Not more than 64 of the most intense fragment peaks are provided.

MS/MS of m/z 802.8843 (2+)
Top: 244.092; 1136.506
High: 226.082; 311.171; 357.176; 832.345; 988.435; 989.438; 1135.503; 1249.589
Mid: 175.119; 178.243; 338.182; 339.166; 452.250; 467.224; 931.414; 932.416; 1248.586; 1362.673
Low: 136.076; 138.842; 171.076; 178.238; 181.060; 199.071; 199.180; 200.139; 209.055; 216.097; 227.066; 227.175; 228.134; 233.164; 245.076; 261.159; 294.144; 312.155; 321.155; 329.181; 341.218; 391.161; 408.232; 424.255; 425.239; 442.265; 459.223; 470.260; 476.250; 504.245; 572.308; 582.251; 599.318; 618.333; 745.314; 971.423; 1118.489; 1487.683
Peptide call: ENIIFGVSYDEYR (0.99)
Modified residues: none; Chemical formula: C73H105N17O24; Monoisotopic mass: 1603.7518 Da; Intensity explained: 62%; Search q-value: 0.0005; Source protein: Cystic fibrosis transmembrane conductance regulator (CFTR, P13569); Organism: Homo sapiens; Neutral mass: 1603.754 Da; Residues whose order the peaks leave open: E1-N2
What each peak is: 136.076 is immonium Y, 175.119 is y(1), 199.180 is II-CO internal, 200.139 is NI-CO internal, 216.097 is a(2), 226.082 is b(2)-H2O, 227.066 is b(2)-NH3, 227.175 is II internal, 228.134 is NI internal, 233.164 is IF-CO internal, 244.092 is b(2), 245.076 is DE internal, 261.159 is IF internal, 321.155 is y(2)-NH3, 329.181 is a(3), 338.182 is y(2), 339.166 is b(3)-H2O, 341.218 is NII internal, 357.176 is b(3), 442.265 is a(4), 452.250 is b(4)-H2O, 467.224 is y(3), 470.260 is b(4), 582.251 is y(4), 599.318 is b(5)-H2O, 745.314 is y(5), 832.345 is y(6), 931.414 is y(7), 988.435 is y(8), 989.438 is y(8) 13C, 1135.503 is y(9), 1248.586 is y(10)

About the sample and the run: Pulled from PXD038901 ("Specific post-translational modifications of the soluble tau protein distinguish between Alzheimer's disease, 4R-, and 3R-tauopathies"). organism=Homo sapiens. Recorded for this sample: material: post mortem brain cortex. For digestion, trypsin was used. Instrument: Orbitrap Fusion Lumos, HCD.